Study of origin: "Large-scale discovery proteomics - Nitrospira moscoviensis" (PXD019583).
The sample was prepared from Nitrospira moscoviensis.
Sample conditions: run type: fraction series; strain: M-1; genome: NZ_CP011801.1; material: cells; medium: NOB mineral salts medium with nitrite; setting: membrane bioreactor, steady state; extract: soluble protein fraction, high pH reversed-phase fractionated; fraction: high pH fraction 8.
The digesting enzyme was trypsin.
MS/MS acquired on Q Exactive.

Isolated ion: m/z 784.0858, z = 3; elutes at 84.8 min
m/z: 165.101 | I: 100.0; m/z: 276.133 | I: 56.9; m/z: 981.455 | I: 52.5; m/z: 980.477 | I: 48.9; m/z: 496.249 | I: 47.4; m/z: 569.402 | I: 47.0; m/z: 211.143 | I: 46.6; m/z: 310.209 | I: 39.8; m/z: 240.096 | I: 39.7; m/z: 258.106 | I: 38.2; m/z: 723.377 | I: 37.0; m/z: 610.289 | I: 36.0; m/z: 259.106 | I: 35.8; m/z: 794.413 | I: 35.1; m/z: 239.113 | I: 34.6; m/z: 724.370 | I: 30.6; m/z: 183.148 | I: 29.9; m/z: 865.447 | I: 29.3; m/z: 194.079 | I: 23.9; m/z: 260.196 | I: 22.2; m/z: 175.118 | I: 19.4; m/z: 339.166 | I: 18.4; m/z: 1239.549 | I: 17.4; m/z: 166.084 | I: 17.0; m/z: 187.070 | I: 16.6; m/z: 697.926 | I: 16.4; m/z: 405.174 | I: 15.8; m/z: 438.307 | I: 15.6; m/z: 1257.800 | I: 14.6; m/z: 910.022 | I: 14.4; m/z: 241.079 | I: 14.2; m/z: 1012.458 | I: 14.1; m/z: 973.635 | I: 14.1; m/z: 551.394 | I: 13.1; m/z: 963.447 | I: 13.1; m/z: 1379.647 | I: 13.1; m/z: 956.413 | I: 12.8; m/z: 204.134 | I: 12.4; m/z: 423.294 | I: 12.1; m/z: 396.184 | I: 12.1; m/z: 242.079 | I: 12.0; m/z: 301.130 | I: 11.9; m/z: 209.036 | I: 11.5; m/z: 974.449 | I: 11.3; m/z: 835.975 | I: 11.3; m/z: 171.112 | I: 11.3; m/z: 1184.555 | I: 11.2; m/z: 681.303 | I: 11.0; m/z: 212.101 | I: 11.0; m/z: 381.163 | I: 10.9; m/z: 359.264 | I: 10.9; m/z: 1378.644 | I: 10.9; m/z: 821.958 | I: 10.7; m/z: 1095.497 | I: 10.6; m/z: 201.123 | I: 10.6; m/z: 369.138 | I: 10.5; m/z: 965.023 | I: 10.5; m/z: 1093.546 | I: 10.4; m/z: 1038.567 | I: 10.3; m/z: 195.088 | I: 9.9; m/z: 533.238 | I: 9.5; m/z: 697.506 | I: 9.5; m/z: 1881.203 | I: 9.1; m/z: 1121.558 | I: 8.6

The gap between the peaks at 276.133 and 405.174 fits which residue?
Delta = 129.041; match: glutamate (E) (residue mass 129.043).

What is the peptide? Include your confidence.
FQEQFFEHGVQYLKPLVLK
Posterior probability: 99%
Also possible: none

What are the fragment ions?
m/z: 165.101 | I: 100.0 [?]; m/z: 276.133 | I: 56.9 [b2+]; m/z: 981.455 | I: 52.5 [?]; m/z: 980.477 | I: 48.9 [?]; m/z: 496.249 | I: 47.4 [?]; m/z: 569.402 | I: 47.0 [y5+]; m/z: 211.143 | I: 46.6 [?]; m/z: 310.209 | I: 39.8 [int(PLV)]; m/z: 240.096 | I: 39.7 [?]; m/z: 258.106 | I: 38.2 [?]; m/z: 723.377 | I: 37.0 [?]; m/z: 610.289 | I: 36.0 [?]; m/z: 259.106 | I: 35.8 [b2-NH3+]; m/z: 794.413 | I: 35.1 [?]; m/z: 239.113 | I: 34.6 [?]; m/z: 724.370 | I: 30.6 [?]; m/z: 183.148 | I: 29.9 [?]; m/z: 865.447 | I: 29.3 [?]; m/z: 194.079 | I: 23.9 [?]; m/z: 260.196 | I: 22.2 [y2+]; m/z: 175.118 | I: 19.4 [?]; m/z: 339.166 | I: 18.4 [?]; m/z: 1239.549 | I: 17.4 [?]; m/z: 166.084 | I: 17.0 [?]; m/z: 187.070 | I: 16.6 [?]; m/z: 697.926 | I: 16.4 [y12++]; m/z: 405.174 | I: 15.8 [b3+]; m/z: 438.307 | I: 15.6 [int(KPLV)]; m/z: 1257.800 | I: 14.6 [y11+]; m/z: 910.022 | I: 14.4 [?]; m/z: 241.079 | I: 14.2 [?]; m/z: 1012.458 | I: 14.1 [?]; m/z: 973.635 | I: 14.1 [y8+]; m/z: 551.394 | I: 13.1 [?]; m/z: 963.447 | I: 13.1 [?]; m/z: 1379.647 | I: 13.1 [?]; m/z: 956.413 | I: 12.8 [b7+]; m/z: 204.134 | I: 12.4 [?]; m/z: 423.294 | I: 12.1 [int(PLVL)]; m/z: 396.184 | I: 12.1 [?]; m/z: 242.079 | I: 12.0 [?]; m/z: 301.130 | I: 11.9 [?]; m/z: 209.036 | I: 11.5 [?]; m/z: 974.449 | I: 11.3 [?]; m/z: 835.975 | I: 11.3 [y14++]; m/z: 171.112 | I: 11.3 [?]; m/z: 1184.555 | I: 11.2 [?]; m/z: 681.303 | I: 11.0 [?]; m/z: 212.101 | I: 11.0 [?]; m/z: 381.163 | I: 10.9 [?]; m/z: 359.264 | I: 10.9 [y3+]; m/z: 1378.644 | I: 10.9 [?]; m/z: 821.958 | I: 10.7 [?]; m/z: 1095.497 | I: 10.6 [?]; m/z: 201.123 | I: 10.6 [?]; m/z: 369.138 | I: 10.5 [?]; m/z: 965.023 | I: 10.5 [y16-NH3++]; m/z: 1093.546 | I: 10.4 [?]; m/z: 1038.567 | I: 10.3 [?]; m/z: 195.088 | I: 9.9 [?]; m/z: 533.238 | I: 9.5 [b4+]; m/z: 697.506 | I: 9.5 [y6+]; m/z: 1881.203 | I: 9.1 [?]; m/z: 1121.558 | I: 8.6 [?]

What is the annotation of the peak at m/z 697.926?
Identity of m/z 697.926: y12++ - the last 12 residues (HGVQYLKPLVLK), charge 2+.

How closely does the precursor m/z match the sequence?
The calculated m/z is 784.0913, so the error is -7.0 ppm.

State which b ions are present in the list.
b2, b3, b4 and b7.

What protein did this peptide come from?
RNA polymerase, sigma-54 (Sigma N) factor (rpoN, A0A0K2G9L8), residues 373 to 391.